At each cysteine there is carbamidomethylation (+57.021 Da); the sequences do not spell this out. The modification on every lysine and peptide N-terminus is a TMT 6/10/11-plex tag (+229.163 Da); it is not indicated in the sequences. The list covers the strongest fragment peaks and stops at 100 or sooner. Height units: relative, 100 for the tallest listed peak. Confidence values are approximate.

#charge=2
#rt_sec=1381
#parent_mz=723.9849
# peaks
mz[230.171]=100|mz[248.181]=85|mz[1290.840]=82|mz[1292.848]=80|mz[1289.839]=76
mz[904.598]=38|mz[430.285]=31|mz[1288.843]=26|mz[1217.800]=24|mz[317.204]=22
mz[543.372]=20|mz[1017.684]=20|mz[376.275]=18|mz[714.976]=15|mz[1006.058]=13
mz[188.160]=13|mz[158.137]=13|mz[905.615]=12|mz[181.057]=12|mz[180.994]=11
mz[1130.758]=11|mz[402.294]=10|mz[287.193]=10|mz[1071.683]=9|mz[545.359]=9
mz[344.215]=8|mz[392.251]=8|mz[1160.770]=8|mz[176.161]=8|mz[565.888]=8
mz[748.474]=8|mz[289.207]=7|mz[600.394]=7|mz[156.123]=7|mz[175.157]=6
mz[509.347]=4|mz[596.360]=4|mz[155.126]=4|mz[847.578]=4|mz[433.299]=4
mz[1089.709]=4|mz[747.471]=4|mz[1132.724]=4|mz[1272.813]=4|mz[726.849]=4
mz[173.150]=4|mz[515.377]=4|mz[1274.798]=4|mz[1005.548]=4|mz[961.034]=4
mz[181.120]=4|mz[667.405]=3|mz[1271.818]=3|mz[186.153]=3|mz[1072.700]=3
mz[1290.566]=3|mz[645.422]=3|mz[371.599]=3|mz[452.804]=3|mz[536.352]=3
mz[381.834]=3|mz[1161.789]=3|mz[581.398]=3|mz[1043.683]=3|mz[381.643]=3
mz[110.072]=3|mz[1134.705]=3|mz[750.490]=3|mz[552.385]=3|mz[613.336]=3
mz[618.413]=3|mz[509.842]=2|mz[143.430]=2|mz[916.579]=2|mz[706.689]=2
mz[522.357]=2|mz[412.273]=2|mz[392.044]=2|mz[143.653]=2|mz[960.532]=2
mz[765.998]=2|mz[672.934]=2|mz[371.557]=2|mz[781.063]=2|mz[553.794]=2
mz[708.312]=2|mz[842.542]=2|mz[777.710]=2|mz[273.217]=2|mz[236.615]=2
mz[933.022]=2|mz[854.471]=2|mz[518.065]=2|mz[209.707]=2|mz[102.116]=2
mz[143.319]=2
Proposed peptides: {"SILGNKK": "90%"}
Modifications: only the fixed ones
Theoretical neutral mass: 1445.9538 Da
Taxon: Homo sapiens
Order not fixed by the main ion series: N5-K6
What each peak is: 230.171 (tag ion); 289.207 (a1+); 317.204 (b1+); 376.275 (y1+); 402.294 (a2+); 412.273 (b2-H2O+); 430.285 (b2+); 452.804 (y4++); 509.347 (y5++); 515.377 (a3+); 536.352 (b6++); 543.372 (b3+); 565.888 (y6++); 600.394 (b4+); 714.976 (precursor-H2O++); 847.578 (y3+); 904.598 (y4+); 1017.684 (y5+); 1071.683 (b6+); 1130.758 (y6+)

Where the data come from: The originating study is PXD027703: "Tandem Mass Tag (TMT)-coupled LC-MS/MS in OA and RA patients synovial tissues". Sample from Homo sapiens. The sample: run type: fraction series; material: synovial tissue; mixed groups: rheumatoid arthritis pools and osteoarthritis pools; extract: high pH reversed-phase peptide fraction. The protein sample was treated with trypsin for digestion. Fragment spectra were generated by HCD and measured on Q Exactive.